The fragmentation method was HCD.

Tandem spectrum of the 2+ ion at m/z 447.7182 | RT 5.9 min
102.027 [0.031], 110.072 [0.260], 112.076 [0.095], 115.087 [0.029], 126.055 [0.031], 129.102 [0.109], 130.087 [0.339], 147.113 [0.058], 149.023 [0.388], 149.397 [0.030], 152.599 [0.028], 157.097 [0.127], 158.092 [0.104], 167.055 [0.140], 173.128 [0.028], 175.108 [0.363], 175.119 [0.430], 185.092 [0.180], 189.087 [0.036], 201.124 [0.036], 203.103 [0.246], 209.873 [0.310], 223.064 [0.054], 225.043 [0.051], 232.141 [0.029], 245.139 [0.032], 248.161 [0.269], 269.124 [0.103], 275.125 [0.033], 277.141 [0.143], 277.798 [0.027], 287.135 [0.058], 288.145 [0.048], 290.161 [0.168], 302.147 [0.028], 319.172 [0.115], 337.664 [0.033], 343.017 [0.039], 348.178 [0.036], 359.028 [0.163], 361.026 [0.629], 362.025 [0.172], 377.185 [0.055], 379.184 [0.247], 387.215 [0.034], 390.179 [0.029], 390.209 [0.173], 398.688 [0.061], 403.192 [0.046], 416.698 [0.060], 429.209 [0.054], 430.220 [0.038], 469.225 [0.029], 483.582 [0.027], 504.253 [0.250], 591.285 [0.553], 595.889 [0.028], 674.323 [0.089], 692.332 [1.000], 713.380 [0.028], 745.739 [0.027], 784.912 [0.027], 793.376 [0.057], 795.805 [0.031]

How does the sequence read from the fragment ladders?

The precursor at m/z 447.7182 with charge 2+ has a neutral mass of 893.422 Da.

The y series is read from the C-terminus and starts from water plus a proton (19.018):
y1 175.119: +156.101 = R
y2 232.141: +57.022 = G
y3 319.172: +87.031 = S
y4 390.209: +71.037 = A
y5 504.253: +114.044 = N
y6 591.285: +87.032 = S
y7 692.332: +101.047 = T
y8 793.376: +101.044 = T
Remaining mass between the last y ion and MH+: 101.05 = T

It matches TTTSNASGR, which is 893.420 Da by calculation.

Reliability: 0.99
Peak assignments: y1-NH3 = 158.092; a2 = 175.108; y1 = 175.119; b2-H2O = 185.092; int. TS = 189.087; b2 = 203.103; y2 = 232.141; y3-NH3 = 302.147; y3 = 319.172; y7-H2O²⁺ = 337.664; y4 = 390.209; y5 = 504.253; y6 = 591.285; y7-H2O = 674.323; y7 = 692.332; y8 = 793.376